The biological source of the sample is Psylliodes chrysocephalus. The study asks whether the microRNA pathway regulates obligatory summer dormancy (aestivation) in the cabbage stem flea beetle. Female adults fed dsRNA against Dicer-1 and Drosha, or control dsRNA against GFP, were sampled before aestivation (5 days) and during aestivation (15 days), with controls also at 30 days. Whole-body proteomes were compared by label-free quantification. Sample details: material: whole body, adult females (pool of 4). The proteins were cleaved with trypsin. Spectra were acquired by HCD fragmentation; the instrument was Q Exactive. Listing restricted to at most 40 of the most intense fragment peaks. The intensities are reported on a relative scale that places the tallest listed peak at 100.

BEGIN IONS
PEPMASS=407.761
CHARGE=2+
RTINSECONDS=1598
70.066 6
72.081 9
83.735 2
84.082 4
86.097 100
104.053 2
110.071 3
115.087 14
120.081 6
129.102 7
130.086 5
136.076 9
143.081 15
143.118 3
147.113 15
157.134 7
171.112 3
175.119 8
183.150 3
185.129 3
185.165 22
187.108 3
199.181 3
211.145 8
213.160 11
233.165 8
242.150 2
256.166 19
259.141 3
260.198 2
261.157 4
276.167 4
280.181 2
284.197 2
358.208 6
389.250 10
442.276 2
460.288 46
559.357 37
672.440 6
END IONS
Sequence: AAIVALTR (secure)
Chemical formula: C36H67N11O10; Calculated monoisotopic mass: 813.5072 Da; Bond coverage: 6 of 7; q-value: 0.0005; Organism: Psylliodes chrysocephalus; Measured neutral mass: 813.507 Da
Identified fragments: 86.097 = imm(L/I); 460.288 = y4; 559.357 = y5; 185.165 = internal-IV-CO; 256.166 = b3; 143.081 = b2; 115.087 = a2; 213.160 = internal-IV; 389.250 = y3; 72.081 = imm(V); 175.119 = y1; 157.134 = internal-AI-CO; 672.440 = y6; 276.167 = y2; 143.118 = internal-VA-CO; 185.129 = internal-AI; 259.141 = y2-NH3; 171.112 = internal-VA; 280.181 = y5 2+; 284.197 = internal-AIV; 442.276 = y4-H2O